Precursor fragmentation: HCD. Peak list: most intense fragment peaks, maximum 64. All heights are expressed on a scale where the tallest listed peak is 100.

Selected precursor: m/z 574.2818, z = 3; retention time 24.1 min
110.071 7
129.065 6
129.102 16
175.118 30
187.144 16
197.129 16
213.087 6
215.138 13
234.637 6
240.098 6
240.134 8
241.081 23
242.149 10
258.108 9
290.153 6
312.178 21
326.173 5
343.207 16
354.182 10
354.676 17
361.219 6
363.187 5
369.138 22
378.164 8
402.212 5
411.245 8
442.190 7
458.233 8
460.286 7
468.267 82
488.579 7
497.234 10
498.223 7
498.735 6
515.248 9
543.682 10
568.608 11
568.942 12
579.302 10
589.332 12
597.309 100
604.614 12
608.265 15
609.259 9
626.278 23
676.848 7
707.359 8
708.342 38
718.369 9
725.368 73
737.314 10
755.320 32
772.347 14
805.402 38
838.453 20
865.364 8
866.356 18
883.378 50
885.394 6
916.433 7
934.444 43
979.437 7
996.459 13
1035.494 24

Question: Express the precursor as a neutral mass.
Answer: 1719.824 Da. Working: subtract the proton mass 1.00728 from the m/z, then multiply by 3.

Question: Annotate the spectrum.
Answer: 175.118 y1 +R; 312.178 y2 +H; 411.245 y3 +V; 468.267 y4 +G; 234.637 y4++; 597.309 y5 +E; 725.368 y6 +Q; 363.187 y6++; 838.453 y7 +L; 676.848 y11++; 805.402 y13++ +EQ; 241.081 b2 +[Gln->pyro-Glu]-QE; 369.138 b3 +Q; 497.234 b4 +K; 626.278 b5 +E; 755.320 b6 +E; 378.164 b6++; 883.378 b7 +Q; 442.190 b7++; 996.459 b8 +L; 498.735 b8++; 579.302 y5-H2O; 290.153 y5-H2O++; 707.359 y6-H2O; 708.342 y6-NH3; 354.182 y6-H2O++; 354.676 y6-NH3++; 608.265 b5-H2O; 737.314 b6-H2O; 865.364 b7-H2O; 866.356 b7-NH3; 979.437 b8-NH3; 213.087 a2; 568.608 parent-NH3+++; 240.098 internal EQ-H2O; 242.149 internal QL; 258.108 internal EQ; 515.248 internal EQKE; 110.071 H immonium; 568.942 parent-NH3+++ isotope

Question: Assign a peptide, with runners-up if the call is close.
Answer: [Gln->pyro-Glu]-QEQKEEQLQEGVHR (confidence 99%)

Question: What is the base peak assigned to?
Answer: m/z 597.309 is y5: the last 5 residues (EGVHR), charge 1+.

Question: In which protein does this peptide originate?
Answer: High affinity immunoglobulin gamma Fc receptor I (FCGR1A, P12314), residues 354 to 367; number of other genes with the same peptide: 1.

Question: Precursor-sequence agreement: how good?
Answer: Calculated m/z 574.2798 implies an error of +3.5 ppm.